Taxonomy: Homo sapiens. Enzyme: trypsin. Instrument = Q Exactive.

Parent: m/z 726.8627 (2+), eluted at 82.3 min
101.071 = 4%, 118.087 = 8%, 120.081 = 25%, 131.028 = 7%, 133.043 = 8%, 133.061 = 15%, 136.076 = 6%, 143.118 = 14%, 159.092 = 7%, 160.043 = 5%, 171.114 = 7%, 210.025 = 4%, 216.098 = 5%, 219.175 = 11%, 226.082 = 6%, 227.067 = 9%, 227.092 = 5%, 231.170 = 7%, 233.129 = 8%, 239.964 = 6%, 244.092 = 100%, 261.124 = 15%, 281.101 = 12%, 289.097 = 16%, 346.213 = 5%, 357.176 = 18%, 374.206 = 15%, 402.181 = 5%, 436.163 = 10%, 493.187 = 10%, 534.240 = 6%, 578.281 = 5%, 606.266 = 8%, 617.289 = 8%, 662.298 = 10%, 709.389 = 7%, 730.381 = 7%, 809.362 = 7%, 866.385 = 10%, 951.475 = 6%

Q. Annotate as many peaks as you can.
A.
118.087  y1
231.170  y2
244.092  b2
357.176  b3
617.289  b5
730.381  b6
226.082  b2-H2O
227.067  b2-NH3
216.098  a2
143.118  int. GI-CO
171.114  int. GI
233.129  int. PY-CO
261.124  int. PY
289.097  int. C[Carbamidomethyl]Q
374.206  int. LPY
402.181  int. IC[Carbamidomethyl]Q
436.163  int. C[Carbamidomethyl]QF
493.187  int. C[Carbamidomethyl]QFG
534.240  int. PYIC[Carbamidomethyl]
662.298  int. PYIC[Carbamidomethyl]Q
809.362  int. PYIC[Carbamidomethyl]QF
101.071  imm. Q
120.081  imm. F
133.043  imm. C(cam)
136.076  imm. Y

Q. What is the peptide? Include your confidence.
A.
1. DQLPYIC[Carbamidomethyl]QFGIV, 0.99

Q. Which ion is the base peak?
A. m/z 244.092 is assigned as b2, that is, the first 2 residues (DQ), charge 1+.